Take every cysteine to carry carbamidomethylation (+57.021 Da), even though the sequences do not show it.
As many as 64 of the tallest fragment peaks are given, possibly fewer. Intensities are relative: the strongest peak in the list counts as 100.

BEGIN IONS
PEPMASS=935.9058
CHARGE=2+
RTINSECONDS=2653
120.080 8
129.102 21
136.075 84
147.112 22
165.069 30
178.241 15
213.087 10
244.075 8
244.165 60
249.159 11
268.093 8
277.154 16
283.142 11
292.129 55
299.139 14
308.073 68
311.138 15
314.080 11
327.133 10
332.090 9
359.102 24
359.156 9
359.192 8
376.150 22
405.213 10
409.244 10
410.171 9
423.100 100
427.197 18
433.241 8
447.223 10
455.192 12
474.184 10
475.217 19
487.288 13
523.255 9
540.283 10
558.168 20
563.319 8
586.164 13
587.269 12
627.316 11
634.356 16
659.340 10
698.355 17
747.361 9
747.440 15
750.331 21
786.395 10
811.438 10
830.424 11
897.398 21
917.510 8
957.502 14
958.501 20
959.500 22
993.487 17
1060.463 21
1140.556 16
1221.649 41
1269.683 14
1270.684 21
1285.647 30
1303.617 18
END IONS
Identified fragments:
147.112,y_1
409.244,y_3
627.316,y_5
698.355,y_6
811.438,y_7
1285.647,y_11
308.073,b_2
423.100,b_3
586.164,b_4
129.102,y_1-H2O
563.319,y_5-CH4SO
634.356,y_6-CH4SO
747.440,y_7-CH4SO
1221.649,y_11-CH4SO
244.075,b_2-CH4SO
359.102,b_3-CH4SO
558.168,a_4
376.150,internal-DYP
475.217,internal-PDYV
659.340,internal-PDYVIA
136.075,Imm-Y
Proposed sequence: M(ox)CDYPDYVIAM(ox)AYVK
Conf.: 99%
PTMs: oxidation on M1 and oxidation on M11 | Formula: C83H123N17O26S3 | Precursor mass error: -0.9 ppm | Matched intensity: 46% | Observed mass: 1869.797 Da | Residues whose order the peaks leave open: M1-C2, P5-V8, M11-A12, Y13-V14

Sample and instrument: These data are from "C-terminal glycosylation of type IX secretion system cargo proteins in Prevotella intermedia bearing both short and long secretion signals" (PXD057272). Organism(s): Prevotella intermedia ATCC 25611 = DSM 20706. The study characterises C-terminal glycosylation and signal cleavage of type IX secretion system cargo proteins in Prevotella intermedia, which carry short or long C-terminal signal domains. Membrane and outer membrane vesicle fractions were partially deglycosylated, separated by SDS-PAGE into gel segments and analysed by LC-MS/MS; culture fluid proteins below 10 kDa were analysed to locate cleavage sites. Sample conditions: strain: ATCC 25611; medium: brain-heart infusion and tryptic soy broth with hemin, vitamin K and cysteine; time: 24 h growth. The digest was prepared with trypsin. Instrument = Orbitrap Fusion Lumos.